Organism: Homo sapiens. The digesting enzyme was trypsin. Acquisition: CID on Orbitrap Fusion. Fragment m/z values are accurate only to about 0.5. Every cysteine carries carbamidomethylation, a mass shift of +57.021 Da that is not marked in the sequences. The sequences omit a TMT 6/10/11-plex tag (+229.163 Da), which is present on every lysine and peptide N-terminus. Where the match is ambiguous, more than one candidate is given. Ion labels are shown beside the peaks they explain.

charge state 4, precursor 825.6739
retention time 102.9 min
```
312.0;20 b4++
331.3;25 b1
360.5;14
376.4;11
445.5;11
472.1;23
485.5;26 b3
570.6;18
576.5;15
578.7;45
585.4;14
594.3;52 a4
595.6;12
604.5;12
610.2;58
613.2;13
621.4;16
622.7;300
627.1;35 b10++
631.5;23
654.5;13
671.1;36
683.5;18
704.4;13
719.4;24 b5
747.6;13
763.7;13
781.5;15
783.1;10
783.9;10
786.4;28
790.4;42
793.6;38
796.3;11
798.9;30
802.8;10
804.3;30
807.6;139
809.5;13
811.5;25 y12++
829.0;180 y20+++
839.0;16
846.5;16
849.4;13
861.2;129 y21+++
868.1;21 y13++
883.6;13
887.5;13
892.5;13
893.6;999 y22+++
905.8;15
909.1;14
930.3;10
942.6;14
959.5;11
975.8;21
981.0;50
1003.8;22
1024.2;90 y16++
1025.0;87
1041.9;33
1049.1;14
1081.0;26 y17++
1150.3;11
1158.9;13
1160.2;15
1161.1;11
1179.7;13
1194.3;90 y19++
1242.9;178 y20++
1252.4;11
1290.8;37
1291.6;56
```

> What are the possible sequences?
* TPGHPPPPEIPSELGACDFEKPESPR [99%]

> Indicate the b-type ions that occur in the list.
b1, b3, b4, b5 and b10.

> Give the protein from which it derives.
Golgi-specific brefeldin A-resistance guanine nucleotide exchange factor 1 (GBF1, Q92538), residues 1751 to 1776.

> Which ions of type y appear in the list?
y12, y13, y16, y17, y19, y20, y21 and y22.